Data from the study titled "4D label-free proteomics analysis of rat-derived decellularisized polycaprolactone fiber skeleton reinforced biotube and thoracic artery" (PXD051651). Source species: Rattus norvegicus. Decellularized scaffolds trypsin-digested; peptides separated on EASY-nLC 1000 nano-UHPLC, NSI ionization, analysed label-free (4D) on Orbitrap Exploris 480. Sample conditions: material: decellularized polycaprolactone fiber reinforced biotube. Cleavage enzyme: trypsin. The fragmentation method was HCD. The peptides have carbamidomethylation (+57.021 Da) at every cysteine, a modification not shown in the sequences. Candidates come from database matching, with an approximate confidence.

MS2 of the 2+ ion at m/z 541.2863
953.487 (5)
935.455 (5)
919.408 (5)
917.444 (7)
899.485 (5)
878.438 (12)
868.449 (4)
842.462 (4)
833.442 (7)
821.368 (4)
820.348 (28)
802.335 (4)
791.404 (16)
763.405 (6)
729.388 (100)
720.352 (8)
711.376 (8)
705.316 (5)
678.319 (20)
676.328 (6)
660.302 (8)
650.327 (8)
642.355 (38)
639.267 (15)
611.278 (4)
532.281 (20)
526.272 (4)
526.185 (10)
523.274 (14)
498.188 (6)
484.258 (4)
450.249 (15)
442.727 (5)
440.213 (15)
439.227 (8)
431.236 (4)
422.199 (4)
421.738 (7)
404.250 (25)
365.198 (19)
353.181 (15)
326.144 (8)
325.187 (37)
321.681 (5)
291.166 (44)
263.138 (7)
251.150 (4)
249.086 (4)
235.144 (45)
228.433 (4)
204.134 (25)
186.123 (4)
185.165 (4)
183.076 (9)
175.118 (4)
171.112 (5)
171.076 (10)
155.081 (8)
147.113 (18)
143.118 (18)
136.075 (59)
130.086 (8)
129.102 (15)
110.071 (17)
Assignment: (-17.03)-QAGLSTHLSGK (prob. 0.99)
PTMs: cyclisation to pyroglutamate on the N-terminus
Chemical formula: C46H76N14O16
Calculated mass: 1080.5564 Da
Matched intensity: 67%
Backbone bonds with an ion: 8 of 10
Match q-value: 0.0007
Protein's organism: Rattus norvegicus
Peaks accounted for:
mz,ion
729.388,y7
291.166,y3
642.355,y6
325.187,a4
404.250,y4
204.134,y2
532.281,prec-H2O++
678.319,b7
365.198,y7++
143.118,int(GL-CO)
147.113,y1
110.071,immonium H
791.404,b8
129.102,y1-H2O
440.213,b5
353.181,b4
450.249,y9++
878.438,b9
183.076,b2
326.144,int(STH)
711.376,y7-H2O
130.086,y1-NH3
660.302,b7-H2O
650.327,a7
155.081,a2
439.227,int(LSTH)
917.444,b10-H2O
421.738,y8++
763.405,a8
935.455,b10
899.485,y9
171.112,int(GL)
321.681,y6++
251.150,int(HL)
186.123,y2-H2O
422.199,b5-H2O